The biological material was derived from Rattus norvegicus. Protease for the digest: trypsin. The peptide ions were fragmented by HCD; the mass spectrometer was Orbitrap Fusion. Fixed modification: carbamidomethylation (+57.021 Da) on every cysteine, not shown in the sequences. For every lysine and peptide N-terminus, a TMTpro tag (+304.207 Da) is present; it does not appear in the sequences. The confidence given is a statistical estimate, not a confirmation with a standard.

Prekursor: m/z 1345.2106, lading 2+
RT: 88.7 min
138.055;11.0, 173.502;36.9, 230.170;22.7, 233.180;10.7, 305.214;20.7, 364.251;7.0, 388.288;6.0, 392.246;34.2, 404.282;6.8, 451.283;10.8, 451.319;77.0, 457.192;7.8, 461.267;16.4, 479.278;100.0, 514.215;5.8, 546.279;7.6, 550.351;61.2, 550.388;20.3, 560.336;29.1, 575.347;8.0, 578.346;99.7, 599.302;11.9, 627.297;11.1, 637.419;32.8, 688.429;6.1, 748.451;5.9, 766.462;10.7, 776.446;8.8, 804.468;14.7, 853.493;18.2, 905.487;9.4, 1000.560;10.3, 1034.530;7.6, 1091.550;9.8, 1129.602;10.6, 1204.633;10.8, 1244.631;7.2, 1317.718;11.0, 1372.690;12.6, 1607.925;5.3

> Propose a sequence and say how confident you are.
- SSVPTEEGLIQDEFSESVK [very high, 99%]

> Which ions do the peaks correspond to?
305.214: whole tag | 364.251: a(1) | 392.246: b(1) | 451.283: a(2) | 451.319: y(1) | 457.192: int PTEE | 461.267: b(2)-H2O | 479.278: b(2) | 514.215: int PTEEG | 550.351: a(3) | 550.388: y(2) | 560.336: b(3)-H2O | 578.346: b(3) | 627.297: int PTEEGL | 637.419: y(3) | 748.451: y(4)-H2O | 766.462: y(4) | 776.446: b(5) | 853.493: y(5) | 905.487: b(6) | 1000.560: y(6) | 1034.530: b(7) | 1091.550: b(8) | 1129.602: y(7) | 1204.633: b(9) | 1244.631: y(8) | 1317.718: b(10) | 1372.690: y(9)

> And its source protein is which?
Leucyl-cystinyl aminopeptidase (Lnpep, P97629), residues 335 to 353.

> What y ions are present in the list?
y1, y2, y3, y4, y5, y6, y7, y8 and y9.

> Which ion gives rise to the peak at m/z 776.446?
m/z: 776.446 | Ion: b(5) | Description: the first 5 residues (SSVPT), charge 1+